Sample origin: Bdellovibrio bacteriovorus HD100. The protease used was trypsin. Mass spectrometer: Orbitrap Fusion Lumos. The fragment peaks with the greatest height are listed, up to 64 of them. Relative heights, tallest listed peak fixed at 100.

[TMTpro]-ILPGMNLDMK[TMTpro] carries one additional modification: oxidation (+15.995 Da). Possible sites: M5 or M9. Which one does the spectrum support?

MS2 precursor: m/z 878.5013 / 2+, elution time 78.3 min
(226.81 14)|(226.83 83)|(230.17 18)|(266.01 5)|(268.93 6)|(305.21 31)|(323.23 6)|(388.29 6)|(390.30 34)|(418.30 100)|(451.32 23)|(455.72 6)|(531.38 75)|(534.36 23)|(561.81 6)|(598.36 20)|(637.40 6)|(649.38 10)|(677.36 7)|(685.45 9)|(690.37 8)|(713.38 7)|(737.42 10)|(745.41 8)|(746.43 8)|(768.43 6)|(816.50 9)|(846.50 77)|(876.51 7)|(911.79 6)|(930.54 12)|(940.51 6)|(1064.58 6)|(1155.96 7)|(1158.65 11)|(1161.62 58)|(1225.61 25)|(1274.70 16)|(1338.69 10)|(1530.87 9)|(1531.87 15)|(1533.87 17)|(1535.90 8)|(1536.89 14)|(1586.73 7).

The fragment evidence, y2 at 598.36, b6 at 930.54 and b8 at 1158.65, agrees with M9 but not with M5. [TMTpro]-ILPGMNLDM[Oxidation]K[TMTpro], modified at M9.

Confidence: 99%
Annotated peaks:
| m/z | ion |
|---|---|
| 305.21 | cleaved tag |
| 390.30 | a1 |
| 418.30 | b1 |
| 451.32 | y1 |
| 531.38 | b2 |
| 534.36 | y2-CH4SO |
| 598.36 | y2 |
| 649.38 | y3-CH4SO |
| 685.45 | b4 |
| 713.38 | y3 |
| 816.50 | b5 |
| 846.50 | prec-CH4SO^2+ |
| 876.51 | y5-CH4SO |
| 930.54 | b6 |
| 940.51 | y5 |
| 1064.58 | y7-CH4SO |
| 1158.65 | b8 |
| 1161.62 | y8-CH4SO |
| 1225.61 | y8 |
| 1274.70 | y9-CH4SO |
| 1338.69 | y9 |